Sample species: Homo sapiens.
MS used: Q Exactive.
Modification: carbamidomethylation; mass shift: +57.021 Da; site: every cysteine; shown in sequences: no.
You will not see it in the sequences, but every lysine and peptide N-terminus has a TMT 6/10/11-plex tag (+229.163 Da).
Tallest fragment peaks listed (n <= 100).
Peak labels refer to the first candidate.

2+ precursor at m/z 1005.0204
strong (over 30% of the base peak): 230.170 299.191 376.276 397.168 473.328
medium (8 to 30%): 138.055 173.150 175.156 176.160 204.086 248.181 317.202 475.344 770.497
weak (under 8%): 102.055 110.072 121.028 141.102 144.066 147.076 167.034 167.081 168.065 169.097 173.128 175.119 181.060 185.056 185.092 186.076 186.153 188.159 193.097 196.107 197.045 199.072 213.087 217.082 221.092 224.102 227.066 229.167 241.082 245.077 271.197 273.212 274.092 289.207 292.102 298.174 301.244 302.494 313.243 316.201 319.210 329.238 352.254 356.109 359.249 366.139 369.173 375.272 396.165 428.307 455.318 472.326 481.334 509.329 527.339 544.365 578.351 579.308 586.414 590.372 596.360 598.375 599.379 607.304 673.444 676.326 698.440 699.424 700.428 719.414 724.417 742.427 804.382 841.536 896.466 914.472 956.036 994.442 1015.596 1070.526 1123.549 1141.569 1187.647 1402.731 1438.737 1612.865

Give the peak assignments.
* 376.276 = y1 +K
* 473.328 = y2 +P
* 586.414 = y3 +L
* 673.444 = y4 +S
* 770.497 = y5 +P
* 841.536 = y6 +A
* 1015.596 = y8 +SS
* 1187.647 = y10 +GD
* 1402.731 = y12 +SQ
* 1612.865 = y14 +PL
* 397.168 = b1 +S(+79.97)
* 607.304 = b3 +PL
* 994.442 = b7
* 359.249 = y1-NH3
* 455.318 = y2-H2O
* 509.329 = b3-H3PO4
* 596.360 = b4-H3PO4
* 676.326 = b4-H2O
* 724.417 = b5-H3PO4
* 804.382 = b5-H2O
* 896.466 = b7-H3PO4
* 1070.526 = b9-H3PO4
* 1141.569 = b10-H3PO4
* 1438.737 = b13-H3PO4
* 369.173 = a1
* 579.308 = a3
* 956.036 = p-H3PO4²⁺
* 298.174 = int. PLS
* 230.170 = tag ion

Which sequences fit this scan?
S(+79.97)PLSQGDSSAPSLPK
Confidence in the match: very strong, 99%

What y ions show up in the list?
y1, y2, y3, y4, y5, y6, y8, y10, y12 and y14.

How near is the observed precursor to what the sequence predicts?
A theoretical m/z of 1005.0215 puts the error at -1.1 ppm.